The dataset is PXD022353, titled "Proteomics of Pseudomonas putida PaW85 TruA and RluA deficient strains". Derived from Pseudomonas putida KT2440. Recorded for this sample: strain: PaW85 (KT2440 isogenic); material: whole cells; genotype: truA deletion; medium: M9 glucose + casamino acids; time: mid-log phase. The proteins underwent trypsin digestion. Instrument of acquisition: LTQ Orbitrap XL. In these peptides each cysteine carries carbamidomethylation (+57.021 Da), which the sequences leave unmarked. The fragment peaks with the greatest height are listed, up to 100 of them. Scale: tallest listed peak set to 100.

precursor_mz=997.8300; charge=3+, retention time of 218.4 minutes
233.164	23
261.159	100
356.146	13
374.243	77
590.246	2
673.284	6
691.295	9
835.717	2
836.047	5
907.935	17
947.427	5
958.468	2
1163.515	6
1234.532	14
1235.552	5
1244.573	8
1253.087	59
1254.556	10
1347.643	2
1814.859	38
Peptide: LFLIPEEYATPQELLATDQYTHENR [0.90]
Mods: none; Theoretical neutral mass: 2990.4662 Da; Backbone bonds with an ion: 9 of 24; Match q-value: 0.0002; Source protein: Glucans biosynthesis glucosyltransferase H (opgH, Q88D04); Position in protein: 717-741; Order not shown by the fragments: L1-F2, P5-A9, P11-L14, T17-D18, Q19-R25
Explained peaks: 233.164 -> a2 | 261.159 -> b2 | 356.146 -> int. PEE | 374.243 -> b3 | 590.246 -> int. PEEYA | 691.295 -> int. PEEYAT | 907.935 -> y15^2+ | 947.427 -> y7 | 958.468 -> y16^2+ | 1163.515 -> y9 | 1234.532 -> y10 | 1244.573 -> y21-17^2+ | 1253.087 -> y21^2+ | 1347.643 -> y11 | 1814.859 -> y15